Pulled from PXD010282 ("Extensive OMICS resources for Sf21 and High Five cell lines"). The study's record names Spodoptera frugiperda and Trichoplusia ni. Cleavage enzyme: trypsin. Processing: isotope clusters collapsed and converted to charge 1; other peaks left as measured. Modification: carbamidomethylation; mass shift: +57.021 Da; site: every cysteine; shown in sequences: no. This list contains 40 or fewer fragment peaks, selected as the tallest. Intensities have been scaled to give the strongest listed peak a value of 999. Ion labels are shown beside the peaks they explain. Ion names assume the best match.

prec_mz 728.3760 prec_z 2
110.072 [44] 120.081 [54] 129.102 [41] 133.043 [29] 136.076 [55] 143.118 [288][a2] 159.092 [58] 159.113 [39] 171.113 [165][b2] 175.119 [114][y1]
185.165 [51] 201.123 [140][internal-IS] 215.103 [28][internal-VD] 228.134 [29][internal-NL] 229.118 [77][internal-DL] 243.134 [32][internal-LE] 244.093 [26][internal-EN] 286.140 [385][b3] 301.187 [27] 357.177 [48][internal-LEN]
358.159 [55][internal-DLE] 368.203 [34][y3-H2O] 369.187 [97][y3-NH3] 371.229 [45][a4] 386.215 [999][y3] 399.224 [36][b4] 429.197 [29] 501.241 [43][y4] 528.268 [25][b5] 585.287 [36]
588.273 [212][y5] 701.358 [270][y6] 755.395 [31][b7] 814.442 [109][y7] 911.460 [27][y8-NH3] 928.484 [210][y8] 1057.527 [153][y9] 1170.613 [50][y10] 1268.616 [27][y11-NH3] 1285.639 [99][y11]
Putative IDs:
1. AVDLENLISDPNR, confident, 99%
Mods: none
Chemical formula: C61H102N18O23
Theoretical neutral mass: 1454.7365 Da
Error: +0.6 ppm
Explained intensity: 89%
Bond coverage: 10 of 12
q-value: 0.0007
Residues whose order the peaks leave open: A1-V2, P11-N12